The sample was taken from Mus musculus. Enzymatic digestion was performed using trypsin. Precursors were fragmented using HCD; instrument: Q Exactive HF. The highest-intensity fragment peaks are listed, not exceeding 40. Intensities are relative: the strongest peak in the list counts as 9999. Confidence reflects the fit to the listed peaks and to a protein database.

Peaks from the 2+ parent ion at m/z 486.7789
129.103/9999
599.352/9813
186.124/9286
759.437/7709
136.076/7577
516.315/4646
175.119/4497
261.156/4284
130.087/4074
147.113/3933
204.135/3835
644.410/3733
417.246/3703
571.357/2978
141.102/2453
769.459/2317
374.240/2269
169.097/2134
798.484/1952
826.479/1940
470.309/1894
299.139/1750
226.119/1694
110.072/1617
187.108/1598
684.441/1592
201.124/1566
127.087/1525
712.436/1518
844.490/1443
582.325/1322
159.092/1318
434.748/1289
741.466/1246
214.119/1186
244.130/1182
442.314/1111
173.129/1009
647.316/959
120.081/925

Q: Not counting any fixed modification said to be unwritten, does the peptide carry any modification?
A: No modifications to list.

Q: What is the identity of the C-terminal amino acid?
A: Arginine, written R.

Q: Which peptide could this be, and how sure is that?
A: NVDKVLER 0.99

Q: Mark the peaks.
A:
m/z 175.119: y1
m/z 186.124: a2
m/z 214.119: b2
m/z 417.246: y3
m/z 516.315: y4
m/z 644.410: y5
m/z 759.437: y6

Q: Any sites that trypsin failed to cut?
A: Missed cleavage count: 1; located after K4.

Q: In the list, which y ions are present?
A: y1, y3, y4, y5 and y6.

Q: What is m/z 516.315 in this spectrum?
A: The ion observed at m/z 516.315 is y4. It represents the last 4 residues (VLER), charge 1+.

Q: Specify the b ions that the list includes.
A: b2.